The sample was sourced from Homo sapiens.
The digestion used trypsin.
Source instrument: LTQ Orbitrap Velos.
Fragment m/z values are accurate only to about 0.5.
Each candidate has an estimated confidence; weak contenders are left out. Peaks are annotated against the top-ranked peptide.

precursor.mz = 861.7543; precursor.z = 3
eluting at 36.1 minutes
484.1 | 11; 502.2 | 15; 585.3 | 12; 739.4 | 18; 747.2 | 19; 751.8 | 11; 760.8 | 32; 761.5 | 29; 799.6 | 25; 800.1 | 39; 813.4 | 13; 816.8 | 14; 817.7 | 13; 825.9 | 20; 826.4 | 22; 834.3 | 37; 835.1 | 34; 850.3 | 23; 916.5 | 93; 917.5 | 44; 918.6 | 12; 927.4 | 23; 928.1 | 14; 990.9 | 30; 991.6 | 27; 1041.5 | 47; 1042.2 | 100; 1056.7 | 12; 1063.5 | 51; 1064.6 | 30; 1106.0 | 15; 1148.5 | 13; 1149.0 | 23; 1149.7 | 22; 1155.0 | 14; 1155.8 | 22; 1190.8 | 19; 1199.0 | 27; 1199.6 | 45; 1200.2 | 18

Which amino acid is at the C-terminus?
Lysine, i.e. K.

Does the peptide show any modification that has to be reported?
No modifications to list.

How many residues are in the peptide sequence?
Number of residues: 24.

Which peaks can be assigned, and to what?
m/z 916.5: y10
m/z 1063.5: y11 +F
m/z 739.4: y14^2 +HNY
m/z 813.4: y15^2 +F
m/z 927.4: y17^2 +NN
m/z 990.9: y18^2 +Q
m/z 1041.5: y19^2 +T
m/z 1149.0: y21^2 +DV
m/z 1199.0: y22^2 +T
m/z 800.1: y22^3
m/z 502.2: b5
m/z 760.8: b13^2
m/z 834.3: b14^2 +F
m/z 1106.0: b20^2
m/z 1155.0: b21^2 +V
m/z 1190.8: b22^2 +A
m/z 484.1: b5-H2O
m/z 585.3: b6-H2O
m/z 751.8: b13-H2O^2
m/z 917.5: y10 13C
m/z 1064.6: y11 13C

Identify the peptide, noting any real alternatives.
SVTDVTQNNFHNYFGGSEIVVAGK
Assignment confidence: firm

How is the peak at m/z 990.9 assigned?
Peak at m/z 990.9, assigned y18^2: the last 18 residues (QNNFHNYFGGSEIVVAGK), charge 2+.

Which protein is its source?
Inter-alpha-trypsin inhibitor heavy chain H2 (ITIH2, P19823), residues 509 to 532.

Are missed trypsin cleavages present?
No.